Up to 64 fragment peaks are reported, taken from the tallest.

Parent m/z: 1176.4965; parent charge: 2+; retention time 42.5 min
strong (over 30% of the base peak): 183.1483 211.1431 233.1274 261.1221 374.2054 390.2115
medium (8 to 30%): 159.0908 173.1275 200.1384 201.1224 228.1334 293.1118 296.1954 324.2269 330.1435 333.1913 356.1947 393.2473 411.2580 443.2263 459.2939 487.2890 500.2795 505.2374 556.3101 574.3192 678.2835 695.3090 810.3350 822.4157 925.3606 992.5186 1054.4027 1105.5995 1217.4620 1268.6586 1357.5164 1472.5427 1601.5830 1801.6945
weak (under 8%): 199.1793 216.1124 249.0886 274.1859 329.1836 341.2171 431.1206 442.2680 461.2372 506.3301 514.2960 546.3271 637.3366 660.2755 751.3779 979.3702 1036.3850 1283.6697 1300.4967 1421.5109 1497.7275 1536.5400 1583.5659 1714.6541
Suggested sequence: YPIISIEDGM(+15.99)YEDDW(+3.99)DGWK
Confidence: 90%
Close rivals: none found
Monoisotopic mass: 2350.9940 Da
Mass error: -6.6 ppm
Explained intensity: 74%
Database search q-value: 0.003
From protein: Enolase (eno, A5FN12)
Taxon: Flavobacterium johnsoniae
Precursor neutral mass: 2350.978 Da
Annotation:
159.0908  imm(W)
173.1275  internal IS-CO
183.1483  internal PI-CO
201.1224  internal IS
211.1431  internal PI
233.1274  a2
261.1221  b2
293.1118  internal YE
324.2269  internal PII
333.1913  y2
356.1947  b3-H2O
374.2054  b3
390.2115  y3
411.2580  internal PIIS
459.2939  a4
487.2890  b4
505.2374  y4
546.3271  a5
556.3101  b5-H2O
574.3192  b5
678.2835  y5-NH3
695.3090  y5
810.3350  y6
925.3606  y7
1036.3850  y8-H2O
1054.4027  y8
1217.4620  y9
1300.4967  y10-CH4SO
1357.5164  y11-CH4SO
1421.5109  y11
1472.5427  y12-CH4SO
1536.5400  y12
1601.5830  y13-CH4SO
1801.6945  y15-CH4SO

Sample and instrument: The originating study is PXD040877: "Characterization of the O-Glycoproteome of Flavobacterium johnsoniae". The sample derives from Flavobacterium johnsoniae UW101. The sample: strain: UW101; material: soluble fraction; extract: SDS-PAGE gel bands, trypsin digest. Digestion was done with trypsin. Run on Orbitrap Fusion Lumos.